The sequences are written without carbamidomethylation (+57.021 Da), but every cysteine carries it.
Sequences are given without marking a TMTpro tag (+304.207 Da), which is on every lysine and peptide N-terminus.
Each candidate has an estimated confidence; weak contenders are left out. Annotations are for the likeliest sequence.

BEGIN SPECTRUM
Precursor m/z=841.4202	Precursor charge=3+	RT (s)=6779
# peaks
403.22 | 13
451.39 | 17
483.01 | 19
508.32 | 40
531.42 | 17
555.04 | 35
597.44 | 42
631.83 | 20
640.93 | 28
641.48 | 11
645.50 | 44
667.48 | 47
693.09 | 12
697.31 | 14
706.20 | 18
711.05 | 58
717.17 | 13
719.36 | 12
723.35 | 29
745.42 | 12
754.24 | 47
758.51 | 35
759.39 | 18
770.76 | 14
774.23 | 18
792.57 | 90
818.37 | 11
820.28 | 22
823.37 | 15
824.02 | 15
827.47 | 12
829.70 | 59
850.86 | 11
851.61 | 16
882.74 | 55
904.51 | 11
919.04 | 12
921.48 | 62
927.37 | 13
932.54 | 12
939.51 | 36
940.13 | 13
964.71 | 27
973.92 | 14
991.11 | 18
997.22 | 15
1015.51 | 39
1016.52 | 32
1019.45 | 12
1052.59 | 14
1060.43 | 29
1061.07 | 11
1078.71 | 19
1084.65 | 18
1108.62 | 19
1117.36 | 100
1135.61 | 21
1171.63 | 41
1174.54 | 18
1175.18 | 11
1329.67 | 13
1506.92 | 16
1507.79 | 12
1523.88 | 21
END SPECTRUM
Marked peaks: y3 +LDR = 403.22, y4 +Q = 531.42, y5 +N = 645.50, y6 +L = 758.51, y7 +Y = 921.48, y8 +Y = 1084.65, y9 +S = 1171.63, y11 +SA = 1329.67, y16 2+ = 973.92, b5 = 851.61, b6 +L = 964.71, b7 +N = 1078.71, b9 2+ +DS = 640.93, b13 2+ = 882.74, b14 2+ +L = 939.51, b17 2+ +NQL = 1117.36, b18 2+ +D = 1174.54, y7-NH3 = 904.51, b10-H2O 2+ = 667.48, b11-H2O 2+ = 711.05, b12-H2O 2+ = 792.57, y6 isotope = 759.39
Sequence: AAEFQLNDSASYYLNQLDR
Match confidence: 99%
Alternative assignments: none close
Modified residues: only the fixed ones; Molecular formula: C105[13C]7H169N27[15N]2O37; Theoretical neutral mass: 2521.2410 Da; Share of listed intensity explained: 48%; Bonds covered: 15 of 18; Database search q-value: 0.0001; Protein match: Guanine nucleotide-binding protein G(t) subunit alpha-2 (Gnat2, P50149); Residues: 143-161; Neutral mass: 2521.239 Da; Stretches of unproven order: A1-E3, F4-Q5

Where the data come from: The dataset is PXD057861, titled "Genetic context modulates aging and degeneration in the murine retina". Sample organism: Mus musculus. The sample: material: retina; mixed conditions: nine mouse strains at 4, 12 and 18 months, both sexes, plus pooled carrier channel. Cleaved with trypsin. Tandem mass spectra were obtained on Orbitrap Eclipse by means of CID fragmentation. Fragments were measured at unit resolution, so match them within 0.5 m/z.